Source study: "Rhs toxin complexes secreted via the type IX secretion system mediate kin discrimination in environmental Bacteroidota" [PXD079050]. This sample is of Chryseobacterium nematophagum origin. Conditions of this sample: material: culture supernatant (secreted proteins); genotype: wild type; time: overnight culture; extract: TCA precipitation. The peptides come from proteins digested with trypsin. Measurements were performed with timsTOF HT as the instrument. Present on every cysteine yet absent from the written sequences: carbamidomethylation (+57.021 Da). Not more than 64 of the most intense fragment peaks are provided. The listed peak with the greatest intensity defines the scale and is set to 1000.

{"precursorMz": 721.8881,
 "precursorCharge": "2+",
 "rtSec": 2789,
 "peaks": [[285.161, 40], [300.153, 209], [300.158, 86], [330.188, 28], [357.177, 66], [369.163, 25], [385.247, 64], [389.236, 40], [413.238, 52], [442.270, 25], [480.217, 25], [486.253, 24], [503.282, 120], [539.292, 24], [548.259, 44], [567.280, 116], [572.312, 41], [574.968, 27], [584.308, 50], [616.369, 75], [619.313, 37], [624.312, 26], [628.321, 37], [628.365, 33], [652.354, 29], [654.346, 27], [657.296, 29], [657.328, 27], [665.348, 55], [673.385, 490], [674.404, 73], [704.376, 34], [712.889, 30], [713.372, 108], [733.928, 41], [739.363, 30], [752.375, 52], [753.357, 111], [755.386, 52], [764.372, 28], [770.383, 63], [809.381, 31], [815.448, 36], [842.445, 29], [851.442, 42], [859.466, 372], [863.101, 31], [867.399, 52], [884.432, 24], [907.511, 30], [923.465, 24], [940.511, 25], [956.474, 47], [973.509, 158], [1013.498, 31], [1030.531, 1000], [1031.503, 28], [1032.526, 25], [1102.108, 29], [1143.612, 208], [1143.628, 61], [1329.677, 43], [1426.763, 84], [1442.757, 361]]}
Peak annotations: 389.24 (y3); 503.28 (y4); 616.37 (y5); 673.39 (y6); 859.47 (y7); 973.51 (y8); 1030.53 (y9); 1143.61 (y10); 572.31 (y10 2+); 1329.68 (y12); 665.35 (y12 2+); 300.15 (b3); 413.24 (b4); 584.31 (b6); 770.38 (b7); 486.25 (y4-NH3); 842.45 (y7-NH3); 956.47 (y8-NH3); 1013.50 (y9-NH3); 628.32 (y11-NH3 2+); 567.28 (b6-NH3); 752.38 (b7-H2O); 753.36 (b7-NH3); 809.38 (b8-H2O); 923.47 (b9-NH3); 385.25 (a4); 712.89 (precursor-H2O 2+); 713.37 (precursor-NH3 2+); 1442.76 (precursor); 357.18 (int. NIE)
Possible identities:
  LGEIGNWGLNIEK (99%)
Chemical formula: C65H103N17O20
Calculated mass: 1441.7565 Da
Intensity explained: 77%
Backbone bonds with an ion: 9 of 12
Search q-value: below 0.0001
Order not shown by the fragments: G2-E3, I11-K13